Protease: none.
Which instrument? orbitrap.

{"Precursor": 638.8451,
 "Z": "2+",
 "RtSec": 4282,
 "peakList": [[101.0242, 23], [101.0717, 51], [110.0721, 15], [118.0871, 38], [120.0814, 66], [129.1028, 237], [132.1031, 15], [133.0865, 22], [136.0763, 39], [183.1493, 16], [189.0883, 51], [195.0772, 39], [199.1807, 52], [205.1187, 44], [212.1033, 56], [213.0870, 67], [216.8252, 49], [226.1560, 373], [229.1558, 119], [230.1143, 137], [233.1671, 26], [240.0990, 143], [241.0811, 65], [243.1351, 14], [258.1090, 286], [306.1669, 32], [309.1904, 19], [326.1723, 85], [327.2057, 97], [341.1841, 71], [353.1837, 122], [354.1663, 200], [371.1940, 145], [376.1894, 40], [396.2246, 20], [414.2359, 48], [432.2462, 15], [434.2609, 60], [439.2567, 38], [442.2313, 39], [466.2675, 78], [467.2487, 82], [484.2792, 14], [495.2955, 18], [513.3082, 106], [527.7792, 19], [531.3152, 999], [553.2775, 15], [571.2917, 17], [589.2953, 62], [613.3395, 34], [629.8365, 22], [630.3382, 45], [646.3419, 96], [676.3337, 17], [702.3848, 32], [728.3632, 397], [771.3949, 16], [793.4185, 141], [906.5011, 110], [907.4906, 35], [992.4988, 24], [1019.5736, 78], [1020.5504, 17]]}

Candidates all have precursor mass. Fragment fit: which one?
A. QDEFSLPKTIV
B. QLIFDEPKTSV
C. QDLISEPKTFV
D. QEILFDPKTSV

Pick D, QEILFDPKTSV.

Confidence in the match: 0.99
Fragment ions:
118.0871 → y1
205.1187 → y2
306.1669 → y3
434.2609 → y4
531.3152 → y5
646.3419 → y6
793.4185 → y7
906.5011 → y8
1019.5736 → y9
258.1090 → b2
371.1940 → b3
484.2792 → b4
513.3082 → y5-H2O
240.0990 → b2-H2O
241.0811 → b2-NH3
353.1837 → b3-H2O
354.1663 → b3-NH3
466.2675 → b4-H2O
467.2487 → b4-NH3
613.3395 → b5-H2O
728.3632 → b6-H2O
527.7792 → b9-H2O(2+)
101.0717 → a1
230.1143 → a2
629.8365 → precursor-H2O(2+)
630.3382 → precursor-NH3(2+)
189.0883 → TS internal
213.0870 → DP internal
226.1560 → PK internal
243.1351 → EI internal
309.1904 → PKT-H2O internal
327.2057 → PKT internal
341.1841 → DPK internal
376.1894 → LFD internal
414.2359 → PKTS internal
442.2313 → DPKT internal
120.0814 → imm. F